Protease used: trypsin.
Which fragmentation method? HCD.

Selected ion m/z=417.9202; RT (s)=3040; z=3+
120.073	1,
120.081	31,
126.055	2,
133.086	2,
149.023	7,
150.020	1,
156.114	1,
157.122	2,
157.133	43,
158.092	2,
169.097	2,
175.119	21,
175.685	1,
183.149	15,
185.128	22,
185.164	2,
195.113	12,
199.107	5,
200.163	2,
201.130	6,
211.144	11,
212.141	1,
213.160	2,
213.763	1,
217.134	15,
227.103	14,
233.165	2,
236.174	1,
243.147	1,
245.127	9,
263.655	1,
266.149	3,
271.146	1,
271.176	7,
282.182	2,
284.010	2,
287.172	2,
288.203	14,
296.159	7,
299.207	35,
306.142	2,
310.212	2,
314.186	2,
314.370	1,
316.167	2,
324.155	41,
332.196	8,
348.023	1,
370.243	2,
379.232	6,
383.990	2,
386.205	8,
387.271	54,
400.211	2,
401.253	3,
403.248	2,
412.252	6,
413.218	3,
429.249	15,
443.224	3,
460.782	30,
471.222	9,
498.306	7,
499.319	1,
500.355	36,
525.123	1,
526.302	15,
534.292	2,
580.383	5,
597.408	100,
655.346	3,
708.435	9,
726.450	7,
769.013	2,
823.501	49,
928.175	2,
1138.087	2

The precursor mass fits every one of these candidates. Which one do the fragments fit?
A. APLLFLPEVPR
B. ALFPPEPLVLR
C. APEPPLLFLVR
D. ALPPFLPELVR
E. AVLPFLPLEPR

(B)
For the b and y ions, the match counts are 4 for A, 15 for B, 3 for C, 7 for D and 1 for E.

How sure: 0.99
Peak labels: 597.408 y5; 387.271 y3; 823.501 y7; 157.133 a2; 324.155 internal PPE; 500.355 y4; 299.207 y5++; 120.081 imm F; 460.782 y8++; 185.128 b2; 175.119 y1; 217.134 internal FP-CO; 183.149 internal PL-CO; 429.249 b4; 526.302 b5; 227.103 internal PE; 288.203 y2; 195.113 internal PP; 211.144 internal PL; 708.435 y6-H2O; 471.222 internal FPPE; 245.127 internal FP; 332.196 b3; 726.450 y6; 498.306 a5; 271.176 y2-NH3; 412.252 y7++; 199.107 internal PE-CO; 580.383 y5-NH3; 655.346 b6; 401.253 a4; 370.243 y3-NH3; 534.292 internal PPEPL; 314.186 b3-H2O; 403.248 y7-H2O++; 213.160 internal LV; 185.164 internal LV-CO; 310.212 internal PLV; 306.142 internal PPE-H2O; 158.092 y1-NH3